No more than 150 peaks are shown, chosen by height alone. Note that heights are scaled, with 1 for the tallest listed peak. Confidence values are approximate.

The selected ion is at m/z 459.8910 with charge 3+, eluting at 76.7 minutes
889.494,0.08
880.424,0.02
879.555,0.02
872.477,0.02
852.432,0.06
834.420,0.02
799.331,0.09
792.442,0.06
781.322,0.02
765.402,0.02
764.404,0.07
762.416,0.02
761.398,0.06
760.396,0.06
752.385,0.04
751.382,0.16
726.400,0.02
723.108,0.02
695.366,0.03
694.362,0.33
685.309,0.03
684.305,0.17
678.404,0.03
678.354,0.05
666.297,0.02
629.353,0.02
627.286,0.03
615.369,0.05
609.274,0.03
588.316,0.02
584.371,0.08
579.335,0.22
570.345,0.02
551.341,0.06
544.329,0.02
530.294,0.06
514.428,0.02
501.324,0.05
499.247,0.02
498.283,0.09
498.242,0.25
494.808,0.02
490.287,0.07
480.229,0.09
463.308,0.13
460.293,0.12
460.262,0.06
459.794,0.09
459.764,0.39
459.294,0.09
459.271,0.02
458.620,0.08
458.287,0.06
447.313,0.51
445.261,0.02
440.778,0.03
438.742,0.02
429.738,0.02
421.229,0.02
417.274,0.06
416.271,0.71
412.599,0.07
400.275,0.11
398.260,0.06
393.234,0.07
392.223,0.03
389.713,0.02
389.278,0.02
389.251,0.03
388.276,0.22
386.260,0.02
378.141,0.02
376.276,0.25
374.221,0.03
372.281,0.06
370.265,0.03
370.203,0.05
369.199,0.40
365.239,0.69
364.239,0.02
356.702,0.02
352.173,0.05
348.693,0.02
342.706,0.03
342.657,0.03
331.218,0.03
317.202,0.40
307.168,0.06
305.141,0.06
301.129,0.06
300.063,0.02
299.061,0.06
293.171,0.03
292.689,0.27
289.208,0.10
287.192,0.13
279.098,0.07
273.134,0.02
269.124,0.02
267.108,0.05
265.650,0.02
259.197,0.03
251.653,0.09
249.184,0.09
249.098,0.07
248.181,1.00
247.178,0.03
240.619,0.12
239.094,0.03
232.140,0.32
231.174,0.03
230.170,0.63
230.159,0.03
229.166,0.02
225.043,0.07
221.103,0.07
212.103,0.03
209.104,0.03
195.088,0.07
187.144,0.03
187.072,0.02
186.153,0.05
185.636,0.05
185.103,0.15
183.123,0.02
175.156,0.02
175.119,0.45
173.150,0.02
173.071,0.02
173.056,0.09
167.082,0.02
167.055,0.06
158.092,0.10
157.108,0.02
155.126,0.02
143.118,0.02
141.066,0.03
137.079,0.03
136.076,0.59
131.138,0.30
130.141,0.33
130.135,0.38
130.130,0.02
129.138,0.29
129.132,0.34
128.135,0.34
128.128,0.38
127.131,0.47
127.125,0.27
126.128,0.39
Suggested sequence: [TMT6plex]-SVYDGEEHGR
Est. probability: 0.99
Modifications: a TMT 6/10/11-plex tag on the N-terminus
Formula: C55[13C]4H89N16[15N]O21
Precursor error: -0.9 ppm
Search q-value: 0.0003
Protein: Exocyst complex component 6B (EXOC6B, Q9Y2D4)
Position in protein: 39-48
Species: Homo sapiens
Neutral mass: 1376.651 Da
Residues the ladder does not order: none
Annotation:
  126.128 reporter ion
  127.125 reporter ion
  127.131 reporter ion
  128.128 reporter ion
  128.135 reporter ion
  129.132 reporter ion
  129.138 reporter ion
  130.130 reporter ion
  130.135 reporter ion
  130.141 reporter ion
  131.138 reporter ion
  136.076 imm Y
  137.079 imm Y isotope
  157.108 y1-H2O
  158.092 y1-NH3
  173.056 int DG
  175.119 y1
  185.103 y3 2+
  187.072 int GE
  195.088 int HG
  230.170 tag ion
  231.174 tag ion isotope
  232.140 y2
  240.619 y4-H2O 2+
  249.098 int EH-H2O
  267.108 int EH
  279.098 int YD
  289.208 a1
  305.141 y5-H2O 2+
  317.202 b1
  342.657 y6 2+
  352.173 y3-NH3
  369.199 y3
  370.203 y3 isotope
  388.276 a2
  389.278 a2 isotope
  398.260 b2-H2O
  416.271 b2
  417.274 b2 isotope
  480.229 y4-H2O
  498.242 y4
  499.247 y4 isotope
  551.341 a3
  579.335 b3
  609.274 y5-H2O
  627.286 y5
  666.297 y6-H2O
  684.305 y6
  685.309 y6 isotope
  694.362 b4
  695.366 b4 isotope
  751.382 b5
  752.385 b5 isotope
  781.322 y7-H2O
  799.331 y7
  852.432 a6
  880.424 b6

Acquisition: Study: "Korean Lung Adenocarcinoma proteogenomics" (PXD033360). Source species: Homo sapiens. The sample: material: lung tissue; clinical group: never-smoker lung adenocarcinoma without EGFR or ALK alteration; extract: tryptic peptides, high-pH reversed-phase fraction, global proteome; fraction: 8. Protein cleavage by trypsin. The peptide ions were fragmented by HCD; the mass spectrometer was Q Exactive.